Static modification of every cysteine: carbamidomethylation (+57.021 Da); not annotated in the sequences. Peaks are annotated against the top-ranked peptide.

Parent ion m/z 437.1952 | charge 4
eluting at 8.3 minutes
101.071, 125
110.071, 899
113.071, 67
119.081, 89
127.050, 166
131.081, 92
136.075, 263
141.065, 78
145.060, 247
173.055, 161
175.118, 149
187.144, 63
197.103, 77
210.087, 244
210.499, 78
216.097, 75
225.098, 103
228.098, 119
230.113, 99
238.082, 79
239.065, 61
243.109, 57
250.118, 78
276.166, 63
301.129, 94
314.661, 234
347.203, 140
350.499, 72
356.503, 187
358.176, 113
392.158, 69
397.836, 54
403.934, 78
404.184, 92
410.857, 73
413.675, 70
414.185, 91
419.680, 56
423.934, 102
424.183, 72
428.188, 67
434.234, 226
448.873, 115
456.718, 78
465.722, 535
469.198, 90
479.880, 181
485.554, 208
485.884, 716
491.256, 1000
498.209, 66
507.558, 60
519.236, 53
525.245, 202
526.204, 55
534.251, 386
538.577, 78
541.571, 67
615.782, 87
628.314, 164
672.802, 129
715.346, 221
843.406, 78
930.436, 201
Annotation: imm(Q) = 101.07, imm(H) = 110.07, imm(Y) = 136.08, a2+ = 145.06, b2+ = 173.06, y1+ = 175.12, int HS-CO = 197.10, int SQ = 216.10, int HS = 225.10, int TQ = 230.11, int QN = 243.11, y2+ = 276.17, int YH = 301.13, y6++ = 314.66, y3+ = 347.20, y10+++ = 356.50, y7++ = 358.18, y11+++ = 410.86, y4+ = 434.23, y12+++ = 448.87, y9-H2O++ = 456.72, y9++ = 465.72, y5+ = 491.26, y14+++ = 525.25, y10++ = 534.25, y11++ = 615.78, y6+ = 628.31, y12++ = 672.80, y7+ = 715.35, y8+ = 843.41, y9+ = 930.44
Rank 1: DGTQNYHSQSHGSATR
Match confidence: secure
Elemental formula: C69H104N26O28; Monoisotopic mass: 1744.7513 Da; Cleavages seen: 13 of 15; Precursor neutral mass: 1744.752 Da; Order taken from the database: D1-G2, T3-Q4

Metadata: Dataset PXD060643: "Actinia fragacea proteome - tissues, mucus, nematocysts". Sample origin: Actinia fragacea. The proteins had been digested by trypsin. Source instrument: Q Exactive HF.